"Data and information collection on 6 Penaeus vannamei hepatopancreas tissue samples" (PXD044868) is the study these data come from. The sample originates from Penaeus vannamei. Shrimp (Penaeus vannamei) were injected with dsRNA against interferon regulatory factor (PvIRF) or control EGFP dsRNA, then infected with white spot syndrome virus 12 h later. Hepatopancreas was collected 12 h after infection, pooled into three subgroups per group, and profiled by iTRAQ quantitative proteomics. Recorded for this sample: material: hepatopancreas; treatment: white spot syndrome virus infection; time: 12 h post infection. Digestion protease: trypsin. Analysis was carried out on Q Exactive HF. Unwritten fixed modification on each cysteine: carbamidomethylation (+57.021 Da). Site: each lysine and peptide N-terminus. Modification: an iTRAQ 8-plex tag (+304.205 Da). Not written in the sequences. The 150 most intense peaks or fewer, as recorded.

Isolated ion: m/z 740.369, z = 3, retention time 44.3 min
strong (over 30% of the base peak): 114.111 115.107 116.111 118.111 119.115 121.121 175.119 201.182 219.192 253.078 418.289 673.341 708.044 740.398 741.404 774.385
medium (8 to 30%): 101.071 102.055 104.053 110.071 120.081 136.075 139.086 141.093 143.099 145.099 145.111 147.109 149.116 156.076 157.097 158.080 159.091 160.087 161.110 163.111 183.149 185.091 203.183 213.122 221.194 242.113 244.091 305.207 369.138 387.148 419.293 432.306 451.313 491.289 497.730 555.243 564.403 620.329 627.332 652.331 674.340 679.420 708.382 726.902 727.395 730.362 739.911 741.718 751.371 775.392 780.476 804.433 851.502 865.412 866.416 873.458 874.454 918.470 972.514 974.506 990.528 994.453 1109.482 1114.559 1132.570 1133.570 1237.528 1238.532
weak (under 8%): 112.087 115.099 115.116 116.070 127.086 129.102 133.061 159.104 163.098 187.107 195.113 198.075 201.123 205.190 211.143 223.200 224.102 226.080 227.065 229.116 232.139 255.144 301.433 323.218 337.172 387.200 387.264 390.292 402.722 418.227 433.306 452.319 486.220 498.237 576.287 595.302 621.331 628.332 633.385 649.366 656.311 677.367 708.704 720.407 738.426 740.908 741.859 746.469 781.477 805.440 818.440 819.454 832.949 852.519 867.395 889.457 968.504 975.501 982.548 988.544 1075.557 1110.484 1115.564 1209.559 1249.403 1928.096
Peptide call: WEMNEDQMATDKL [firm]
Formula: C81[13C]14H151N23[15N]2O31S2
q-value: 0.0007
From protein: Transaldolase (C7M84_011274, A0A3R7M947)
Measured neutral mass: 2218.085 Da
Termini: one end was not made by the enzyme
Peak assignments:
  101.071 immonium Q
  102.055 immonium E
  104.053 immonium M
  114.111 reporter
  115.107 reporter
  115.116 reporter
  116.111 reporter
  118.111 reporter
  119.115 reporter
  121.121 reporter
  159.091 immonium W
  491.289 b1
  564.403 y2
  620.329 b2
  621.331 b2 iso1
  679.420 y3
  751.371 b3
  780.476 y4
  781.477 y4 iso1
  851.502 y5
  865.412 b4
  866.416 b4 iso1
  982.548 y6
  994.453 b5
  1109.482 b6
  1110.484 b6 iso1
  1237.528 b7
  1238.532 b7 iso1